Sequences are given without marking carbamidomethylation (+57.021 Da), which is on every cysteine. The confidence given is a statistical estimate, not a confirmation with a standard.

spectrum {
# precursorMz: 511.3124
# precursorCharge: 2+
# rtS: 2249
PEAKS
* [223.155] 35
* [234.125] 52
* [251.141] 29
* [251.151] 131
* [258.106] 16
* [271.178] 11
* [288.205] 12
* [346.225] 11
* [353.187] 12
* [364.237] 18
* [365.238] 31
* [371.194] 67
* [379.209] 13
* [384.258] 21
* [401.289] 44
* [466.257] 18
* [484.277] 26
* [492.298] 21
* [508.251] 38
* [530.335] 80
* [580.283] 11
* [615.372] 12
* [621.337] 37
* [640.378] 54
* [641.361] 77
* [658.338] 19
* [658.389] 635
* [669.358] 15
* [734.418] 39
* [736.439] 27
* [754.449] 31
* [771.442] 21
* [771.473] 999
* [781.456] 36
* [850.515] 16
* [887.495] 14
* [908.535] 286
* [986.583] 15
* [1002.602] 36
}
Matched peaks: 288.205: y2 | 401.289: y3 | 530.335: y4 | 658.389: y5 | 771.473: y6 | 908.535: y7 | 251.151: b2 | 364.237: b3 | 492.298: b4 | 621.337: b5 | 734.418: b6 | 271.178: y2-NH3 | 384.258: y3-NH3 | 640.378: y5-H2O | 641.361: y5-NH3 | 754.449: y6-NH3 | 346.225: b3-H2O | 223.155: a2 | 371.194: internal-IQE | 379.209: internal-HIQ | 484.277: internal-IQEI | 508.251: internal-HIQE
Candidates: {"LHIQEILR": 0.99}
PTMs: none | Formula: C46H80N14O12 | Precursor error: +2.2 ppm | Explained intensity: 88% | Bond coverage: 6 of 7 | Protein: AP-2 complex subunit alpha (XAT740_LOCUS31763, A0A815HX98) | Residues: 557-564 | Precursor neutral mass: 1020.610 Da | Order not shown by the fragments: L7-R8

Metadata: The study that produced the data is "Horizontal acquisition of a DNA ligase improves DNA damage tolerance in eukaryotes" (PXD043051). The sample under study is from Adineta vaga. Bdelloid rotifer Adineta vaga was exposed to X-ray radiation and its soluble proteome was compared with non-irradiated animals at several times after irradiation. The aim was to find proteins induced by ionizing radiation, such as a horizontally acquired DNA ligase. Sample details: material: whole animal soluble protein extract. The digesting enzyme was trypsin. MS/MS acquired on timsTOF Pro.